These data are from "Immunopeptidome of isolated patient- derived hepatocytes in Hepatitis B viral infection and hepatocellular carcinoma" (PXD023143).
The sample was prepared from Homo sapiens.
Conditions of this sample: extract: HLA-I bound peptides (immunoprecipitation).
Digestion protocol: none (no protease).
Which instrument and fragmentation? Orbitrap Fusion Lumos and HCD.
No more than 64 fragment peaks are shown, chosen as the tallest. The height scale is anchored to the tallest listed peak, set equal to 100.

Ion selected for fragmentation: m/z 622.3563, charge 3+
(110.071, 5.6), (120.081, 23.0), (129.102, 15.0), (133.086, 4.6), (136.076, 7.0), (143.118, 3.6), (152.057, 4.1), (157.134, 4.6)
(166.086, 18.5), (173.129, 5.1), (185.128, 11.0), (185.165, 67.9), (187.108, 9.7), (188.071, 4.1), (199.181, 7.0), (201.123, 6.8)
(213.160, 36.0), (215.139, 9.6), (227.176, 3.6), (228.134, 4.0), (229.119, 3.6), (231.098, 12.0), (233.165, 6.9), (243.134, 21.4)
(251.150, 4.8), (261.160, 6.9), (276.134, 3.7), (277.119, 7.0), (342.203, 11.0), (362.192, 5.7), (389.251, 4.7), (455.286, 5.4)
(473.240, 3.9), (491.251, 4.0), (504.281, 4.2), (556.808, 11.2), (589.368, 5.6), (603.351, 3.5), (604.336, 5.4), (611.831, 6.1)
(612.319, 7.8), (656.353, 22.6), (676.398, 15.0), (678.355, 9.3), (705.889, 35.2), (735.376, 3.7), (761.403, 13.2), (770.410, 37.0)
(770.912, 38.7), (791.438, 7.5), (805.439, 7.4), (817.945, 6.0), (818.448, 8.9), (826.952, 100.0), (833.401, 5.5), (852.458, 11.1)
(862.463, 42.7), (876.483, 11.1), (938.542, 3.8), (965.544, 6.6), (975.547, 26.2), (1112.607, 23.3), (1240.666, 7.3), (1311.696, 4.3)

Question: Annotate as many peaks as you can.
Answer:
110.071,immonium H
173.129,TV-CO internal
185.165,a2
201.123,TV internal
213.160,b2
215.139,y2-H2O
229.119,EV internal
243.134,LE internal
251.150,HL internal
342.203,VLE internal
389.251,y3
455.286,b4
556.808,y10 2+
589.368,y5
611.831,y11-H2O 2+
612.319,y11-NH3 2+
656.353,y12 2+
676.398,y6
705.889,y13 2+
761.403,y14-H2O 2+
770.410,y14 2+
770.912,y14 2+ 13C
805.439,y7
817.945,y15-H2O 2+
818.448,y15-H2O 2+ 13C
826.952,y15 2+
862.463,y8
876.483,y16 2+
975.547,y9
1112.607,y10
1240.666,y11
1311.696,y12

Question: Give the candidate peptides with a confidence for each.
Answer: LVLEVAQHLGESTVRTI
Reliability: 0.99

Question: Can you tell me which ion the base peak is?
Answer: That's y15 2+ at m/z 826.952, in other words the last 15 residues (LEVAQHLGESTVRTI), charge 2+.

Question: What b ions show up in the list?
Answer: b2 and b4.